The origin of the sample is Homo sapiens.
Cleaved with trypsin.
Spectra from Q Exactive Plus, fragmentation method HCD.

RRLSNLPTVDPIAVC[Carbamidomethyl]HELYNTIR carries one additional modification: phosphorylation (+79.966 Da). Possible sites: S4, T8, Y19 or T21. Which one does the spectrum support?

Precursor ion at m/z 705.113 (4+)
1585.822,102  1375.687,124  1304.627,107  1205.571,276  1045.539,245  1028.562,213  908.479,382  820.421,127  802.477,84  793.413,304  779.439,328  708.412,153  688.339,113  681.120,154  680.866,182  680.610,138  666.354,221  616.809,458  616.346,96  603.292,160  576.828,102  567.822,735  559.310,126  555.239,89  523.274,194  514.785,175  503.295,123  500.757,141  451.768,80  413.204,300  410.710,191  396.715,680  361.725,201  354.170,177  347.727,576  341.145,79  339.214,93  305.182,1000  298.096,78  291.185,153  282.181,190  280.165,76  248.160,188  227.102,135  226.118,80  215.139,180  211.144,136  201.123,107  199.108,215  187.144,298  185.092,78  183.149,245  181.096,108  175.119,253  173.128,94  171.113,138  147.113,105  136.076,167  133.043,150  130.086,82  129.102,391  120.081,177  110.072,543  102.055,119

Checked against b5^2+ at 354.170, b6^2+ at 410.710 and b6 at 820.421: S4 fits, no fit for T8. Putting the modification on S4 matches b10^2+ at 616.809, y6 at 779.439 and y7 at 908.479; putting it on Y19 does not. Checked against b10^2+ at 616.809, y6 at 779.439 and y7 at 908.479: S4 fits, no fit for T21. Modification site S4, peptide RRLS[Phospho]NLPTVDPIAVC[Carbamidomethyl]HELYNTIR.

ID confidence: 0.99
Peak annotations:
b5-98^2+ 305.182
b10-98^2+ 567.822
imm(H) 110.072
b10^2+ 616.809
y7 908.479
y6 779.439
y13^2+ 793.413
PTVD internal 413.204
TI-28 internal 187.144
y9 1205.571
y1 175.119
y8 1045.539
LP-28 internal 183.149
y5 666.354
PT internal 199.108
b6-98^2+ 361.725
y8^2+ 523.274
b6^2+ 410.710
PIA internal 282.181
b4-98^2+ 248.160
precursor-98^4+ 13C 680.866
TI internal 215.139
b5^2+ 354.170
imm(Y) 136.076
y9^2+ 603.292
precursor-98^4+ 13C2 681.120
b13-98^2+ 708.412
imm(C(cam)) 133.043
b8-18^2+ 500.757
AV internal 171.113
precursor-98^4+ 680.610
LP internal 211.144
b6 820.421
y11 1375.687
y4 503.295
imm(E) 102.055
y11^2+ 688.339
PT-18 internal 181.096
y10 1304.627
TV internal 201.123
y13 1585.822
b11-98^2+ 616.346
TV-28 internal 173.128
C[Carbamidomethyl]H internal 298.096